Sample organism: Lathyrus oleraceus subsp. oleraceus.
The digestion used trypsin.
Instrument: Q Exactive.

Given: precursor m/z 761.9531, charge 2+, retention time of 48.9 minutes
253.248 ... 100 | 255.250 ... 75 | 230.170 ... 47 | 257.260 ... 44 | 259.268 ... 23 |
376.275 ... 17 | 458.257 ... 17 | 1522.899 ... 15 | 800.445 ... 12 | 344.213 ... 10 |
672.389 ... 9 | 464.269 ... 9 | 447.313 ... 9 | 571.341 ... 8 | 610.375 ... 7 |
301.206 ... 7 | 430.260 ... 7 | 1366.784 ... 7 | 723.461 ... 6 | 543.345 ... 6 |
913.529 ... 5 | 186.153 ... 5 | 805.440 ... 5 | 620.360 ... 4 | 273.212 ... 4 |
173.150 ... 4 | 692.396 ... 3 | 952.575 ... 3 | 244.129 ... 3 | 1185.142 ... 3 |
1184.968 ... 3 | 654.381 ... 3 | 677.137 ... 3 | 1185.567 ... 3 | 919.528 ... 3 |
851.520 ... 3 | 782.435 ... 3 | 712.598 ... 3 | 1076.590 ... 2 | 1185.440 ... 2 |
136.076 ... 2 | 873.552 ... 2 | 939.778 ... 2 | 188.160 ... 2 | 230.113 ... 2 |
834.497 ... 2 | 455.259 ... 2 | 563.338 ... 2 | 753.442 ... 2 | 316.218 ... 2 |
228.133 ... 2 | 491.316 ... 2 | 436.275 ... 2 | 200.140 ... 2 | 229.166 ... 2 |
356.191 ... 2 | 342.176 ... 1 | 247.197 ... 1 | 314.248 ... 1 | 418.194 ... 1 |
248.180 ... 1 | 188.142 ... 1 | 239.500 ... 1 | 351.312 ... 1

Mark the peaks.
136.076 [imm. Y], 230.170 [whole tag], 316.218 [a1], 344.213 [b1], 376.275 [y1], 430.260 [a2], 447.313 [y2], 458.257 [b2], 543.345 [a3], 571.341 [b3], 610.375 [y3], 654.381 [b4-H2O], 672.389 [b4], 723.461 [y4], 753.442 [p-NH3^2], 782.435 [b5-H2O], 800.445 [b5], 834.497 [y5-NH3], 851.520 [y5], 913.529 [b6], 952.575 [y6], 1076.590 [b7], 1522.899 [p]

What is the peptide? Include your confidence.
(tmt)-NNLTQLYAK(tmt) (confident, 99%)

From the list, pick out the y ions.
y1, y2, y3, y4, y5 and y6.

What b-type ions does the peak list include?
b1, b2, b3, b4, b5, b6 and b7.

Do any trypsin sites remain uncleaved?
Count: 0.